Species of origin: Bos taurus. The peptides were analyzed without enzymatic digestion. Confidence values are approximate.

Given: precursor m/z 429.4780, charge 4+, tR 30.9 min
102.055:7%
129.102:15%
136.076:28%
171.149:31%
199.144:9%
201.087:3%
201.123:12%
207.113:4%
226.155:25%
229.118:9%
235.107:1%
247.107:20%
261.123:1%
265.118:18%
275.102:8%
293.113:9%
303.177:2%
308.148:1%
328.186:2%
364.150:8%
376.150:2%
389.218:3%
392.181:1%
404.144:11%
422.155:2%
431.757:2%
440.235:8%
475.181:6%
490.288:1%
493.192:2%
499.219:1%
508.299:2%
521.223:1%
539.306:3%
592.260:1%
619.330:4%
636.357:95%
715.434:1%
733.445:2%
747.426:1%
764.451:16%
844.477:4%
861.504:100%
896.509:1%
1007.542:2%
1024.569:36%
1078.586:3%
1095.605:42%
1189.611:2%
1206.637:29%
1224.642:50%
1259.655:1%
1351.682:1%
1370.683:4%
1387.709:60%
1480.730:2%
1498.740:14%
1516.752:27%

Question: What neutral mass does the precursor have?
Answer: By the relation M = (m/z − 1.00728) × 4, M is 1713.883 Da.

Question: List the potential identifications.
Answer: {"VVEYEAYPKPVHRQ": "99%"}

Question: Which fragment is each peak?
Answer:
303.18	y2
440.24	y3
539.31	y4
636.36	y5
764.45	y6
861.50	y7
1024.57	y8
1095.61	y9
1224.64	y10
1387.71	y11
1516.75	y12
199.14	b2
328.19	b3
619.33	y5-NH3
747.43	y6-NH3
844.48	y7-NH3
1007.54	y8-NH3
1078.59	y9-NH3
1206.64	y10-H2O
1370.68	y11-NH3
1498.74	y12-H2O
171.15	a2
201.09	int EA
201.12	int VE-CO
207.11	int AY-CO
226.16	int PK
229.12	int VE
235.11	int AY
261.12	int YP
265.12	int EY-CO
275.10	int EY-H2O
293.11	int EY
364.15	int YEA
389.22	int YPK
392.18	int VEY
404.14	int EYE-H2O
422.16	int EYE
490.29	int PVHR
493.19	int EYEA
521.22	int VEYE
715.43	int PKPVHR
102.06	Imm-E
136.08	Imm-Y

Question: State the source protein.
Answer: Mast/stem cell growth factor receptor Kit (KIT, P43481), residues 335 to 348 (shared; other genes: 1).

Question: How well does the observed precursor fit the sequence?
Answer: Calculated m/z: 429.4782; error: -0.6 ppm.

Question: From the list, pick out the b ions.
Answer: b2 and b3.

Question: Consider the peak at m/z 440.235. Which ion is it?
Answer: m/z 440.235 corresponds to y3, i.e. the last 3 residues (HRQ), charge 1+.